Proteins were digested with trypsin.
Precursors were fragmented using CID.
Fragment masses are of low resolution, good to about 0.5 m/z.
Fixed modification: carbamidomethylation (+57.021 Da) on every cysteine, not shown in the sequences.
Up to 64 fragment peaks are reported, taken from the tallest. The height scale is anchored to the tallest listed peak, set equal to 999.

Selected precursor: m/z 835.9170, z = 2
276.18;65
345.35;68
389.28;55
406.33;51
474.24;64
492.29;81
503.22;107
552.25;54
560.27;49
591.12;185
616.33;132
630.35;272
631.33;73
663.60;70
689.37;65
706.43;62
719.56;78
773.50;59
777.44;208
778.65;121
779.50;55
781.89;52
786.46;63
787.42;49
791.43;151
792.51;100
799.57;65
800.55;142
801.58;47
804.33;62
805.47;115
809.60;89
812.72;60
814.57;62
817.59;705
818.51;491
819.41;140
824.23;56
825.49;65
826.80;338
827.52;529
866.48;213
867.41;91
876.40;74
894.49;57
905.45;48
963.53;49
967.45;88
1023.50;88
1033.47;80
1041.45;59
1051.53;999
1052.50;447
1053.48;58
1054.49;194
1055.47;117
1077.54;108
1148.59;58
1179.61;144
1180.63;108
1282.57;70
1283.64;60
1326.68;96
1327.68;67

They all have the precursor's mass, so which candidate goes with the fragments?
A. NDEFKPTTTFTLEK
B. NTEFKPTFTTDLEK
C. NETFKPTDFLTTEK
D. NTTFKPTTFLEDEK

The answer is B.

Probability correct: 99%
Fragment assignments: y2 (276.18), y3 (389.28), y6 (706.43), y9 (1051.53), y10 (1179.61), y11 (1326.68), b4 (492.29), b11 (1282.57), y9-H2O (1033.47), b4-H2O (474.24), b7-H2O (800.55), precursor-H2O(2+) (826.80), b7-H2O isotope (801.58), y9 isotope (1052.50), y10 isotope (1180.63), b11 isotope (1283.64), y11 isotope (1327.68)